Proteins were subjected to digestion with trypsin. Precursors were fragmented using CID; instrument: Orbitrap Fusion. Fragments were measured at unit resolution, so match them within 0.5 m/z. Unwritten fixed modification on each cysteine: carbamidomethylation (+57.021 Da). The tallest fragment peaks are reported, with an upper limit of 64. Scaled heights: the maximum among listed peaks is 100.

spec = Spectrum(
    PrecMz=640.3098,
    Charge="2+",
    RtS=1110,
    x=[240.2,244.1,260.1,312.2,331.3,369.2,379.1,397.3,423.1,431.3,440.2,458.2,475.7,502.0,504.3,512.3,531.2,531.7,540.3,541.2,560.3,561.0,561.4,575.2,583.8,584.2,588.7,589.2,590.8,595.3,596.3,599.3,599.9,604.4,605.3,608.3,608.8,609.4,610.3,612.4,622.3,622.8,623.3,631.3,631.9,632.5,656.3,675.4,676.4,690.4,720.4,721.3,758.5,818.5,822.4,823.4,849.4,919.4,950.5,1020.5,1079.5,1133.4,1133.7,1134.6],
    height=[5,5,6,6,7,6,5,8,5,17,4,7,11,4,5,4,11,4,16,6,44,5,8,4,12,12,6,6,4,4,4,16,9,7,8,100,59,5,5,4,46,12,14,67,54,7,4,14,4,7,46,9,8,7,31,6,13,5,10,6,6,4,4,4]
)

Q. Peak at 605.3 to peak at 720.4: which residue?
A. The spacing comes out at 115.1. That corresponds to aspartate (D), residue mass 115.0.

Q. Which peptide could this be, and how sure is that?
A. {"LSEKM[Oxidation]DEGNLK": "99%"}

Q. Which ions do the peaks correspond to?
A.
260.1	y2+
312.2	b3-H2O+
431.3	y4+
440.2	b4-H2O+
458.2	b4+
475.7	y8++
531.2	y9-H2O++
540.3	y9++
560.3	y5+
584.2	y10++
605.3	b5+
631.3	precursor-H2O++
675.4	y6+
676.4	y6+ iso1
720.4	b6+
721.3	b6+ iso1
822.4	y7+
823.4	y7+ iso1
849.4	b7+
950.5	y8+
1020.5	b9+
1079.5	y9+

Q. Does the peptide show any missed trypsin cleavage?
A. Cleavage did not occur after K4; the total is 1.

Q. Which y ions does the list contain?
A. y2, y4, y5, y6, y7, y8, y9 and y10.